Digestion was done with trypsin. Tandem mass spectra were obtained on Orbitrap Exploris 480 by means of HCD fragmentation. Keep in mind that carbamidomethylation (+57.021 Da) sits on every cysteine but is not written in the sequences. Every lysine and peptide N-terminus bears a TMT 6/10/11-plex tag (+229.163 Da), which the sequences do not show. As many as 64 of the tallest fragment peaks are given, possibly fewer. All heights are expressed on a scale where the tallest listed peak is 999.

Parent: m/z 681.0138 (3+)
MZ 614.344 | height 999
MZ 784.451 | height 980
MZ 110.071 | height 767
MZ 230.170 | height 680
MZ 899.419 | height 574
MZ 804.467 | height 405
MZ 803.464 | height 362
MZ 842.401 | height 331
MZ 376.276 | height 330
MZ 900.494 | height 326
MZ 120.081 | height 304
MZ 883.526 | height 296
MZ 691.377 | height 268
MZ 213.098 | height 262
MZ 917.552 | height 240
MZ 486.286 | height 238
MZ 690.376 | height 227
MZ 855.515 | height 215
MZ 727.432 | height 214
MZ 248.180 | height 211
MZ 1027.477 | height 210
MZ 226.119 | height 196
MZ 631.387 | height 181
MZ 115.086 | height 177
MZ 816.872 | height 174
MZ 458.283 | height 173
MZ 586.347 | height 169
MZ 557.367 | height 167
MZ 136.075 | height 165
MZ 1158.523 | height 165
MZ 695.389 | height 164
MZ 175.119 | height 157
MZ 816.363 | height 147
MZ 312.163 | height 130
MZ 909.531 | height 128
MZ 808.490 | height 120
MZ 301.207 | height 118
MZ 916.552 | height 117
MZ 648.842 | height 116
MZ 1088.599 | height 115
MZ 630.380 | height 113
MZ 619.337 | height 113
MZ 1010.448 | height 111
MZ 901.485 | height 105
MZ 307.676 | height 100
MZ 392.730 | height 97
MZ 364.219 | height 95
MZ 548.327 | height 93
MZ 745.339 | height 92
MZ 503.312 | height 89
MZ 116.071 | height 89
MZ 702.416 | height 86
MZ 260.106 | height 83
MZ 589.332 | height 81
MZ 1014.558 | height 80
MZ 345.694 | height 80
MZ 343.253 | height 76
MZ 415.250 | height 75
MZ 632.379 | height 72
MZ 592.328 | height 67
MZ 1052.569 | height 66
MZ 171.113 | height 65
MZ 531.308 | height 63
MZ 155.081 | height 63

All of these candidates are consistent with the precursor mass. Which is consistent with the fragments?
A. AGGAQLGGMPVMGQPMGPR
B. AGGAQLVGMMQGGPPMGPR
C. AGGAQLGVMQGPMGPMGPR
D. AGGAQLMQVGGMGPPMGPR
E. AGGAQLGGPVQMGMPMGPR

Choose C, AGGAQLGVMQGPMGPMGPR. Looking at matched b and y ions, we get 8 for A, 11 for B, 14 for C, 8 for D and 9 for E.

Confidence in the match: 99%
Marked peaks: y1 +R (175.119) | y7 (745.339) | y8 +P (842.401) | y9 +G (899.419) | y10 +Q (1027.477) | y11 +M (1158.523) | b1 +A (301.207) | b3 +GG (415.250) | b4 +A (486.286) | b5 +Q (614.344) | b6 +L (727.432) | b7 +G (784.451) | b8 +V (883.526) | b9 +M (1014.558) | y3-NH3 (312.163) | y10-NH3 (1010.448) | a5 (586.347) | whole tag (230.170)